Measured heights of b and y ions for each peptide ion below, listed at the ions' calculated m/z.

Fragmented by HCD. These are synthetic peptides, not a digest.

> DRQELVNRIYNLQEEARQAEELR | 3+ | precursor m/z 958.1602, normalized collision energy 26
1293.139[6.4] [b21^2]
1228.617[5.4] [b20^2]
1009.524[5.5] [y16^2]
972.522[5.5] [y8]
950.979[12.8] [b15^2]
886.458[5.0] [b14^2]
821.937[100.0] [b13^2]
745.384[3.3] [y6]
736.379[4.3] [y12^2]
551.286[3.6] [y9^2]
417.246[9.7] [y3]
288.203[36.7] [y2]
175.119[14.6] [y1]

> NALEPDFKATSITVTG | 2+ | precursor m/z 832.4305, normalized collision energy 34
1388.706[3.5] [b13]
1365.690[2.9] [y13]
1236.647[9.7] [y12]
1174.574[6.0] [b11]
1087.542[5.6] [b10]
1024.567[5.4] [y10]
986.494[4.1] [b9]
787.362[3.4] [b7]
749.404[2.2] [y8]
544.275[1.9] [b10^2]
428.214[28.9] [b4]
299.171[100.0] [b3]
186.087[69.9] [b2]
177.087[35.1] [y2]

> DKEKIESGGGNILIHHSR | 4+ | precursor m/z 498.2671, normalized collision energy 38
1115.533[7.9] [b11]
1046.585[1.4] [y9]
1001.490[3.4] [b10]
989.564[2.0] [y8]
875.521[6.1] [y7]
762.437[37.2] [y6]
745.397[5.0] [y14^2]
743.393[5.3] [b6]
688.855[2.8] [y13^2]
649.353[64.5] [y5]
624.334[12.2] [y12^2]
614.812[2.9] [b12^2]
614.351[4.9] [b5]
580.818[11.5] [y11^2]
558.270[17.5] [b11^2]
552.307[9.7] [y10^2]
536.269[100.0] [y4]
523.796[5.2] [y9^2]
501.267[11.5] [b4]
444.227[1.8] [b8^2]
438.264[4.7] [y7^2]
399.210[70.1] [y3]
381.722[8.9] [y6^2]
373.172[13.4] [b3]
372.200[1.9] [b6^2]
325.180[11.6] [y5^2]
307.679[1.9] [b5^2]
268.638[31.3] [y4^2]
262.151[26.4] [y2]
244.129[8.8] [b2]
200.109[4.6] [y3^2]
175.119[30.7] [y1]

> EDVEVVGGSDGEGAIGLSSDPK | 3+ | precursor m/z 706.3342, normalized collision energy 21
1301.549[22.5] [b14]
944.505[8.8] [y10]
936.963[8.9] [y20^2]
887.429[9.3] [y19^2]
822.907[11.4] [y18^2]
816.446[27.4] [y8]
773.373[43.8] [y17^2]
728.346[8.3] [b7]
723.839[47.6] [y16^2]
703.362[100.0] [y7]
671.325[26.3] [b6]
646.341[11.3] [y6]
572.256[24.8] [b5]
533.257[18.3] [y5]
473.188[13.1] [b4]
446.225[8.0] [y4]
408.727[13.5] [y8^2]
245.077[7.5] [b2]
244.166[38.7] [y2]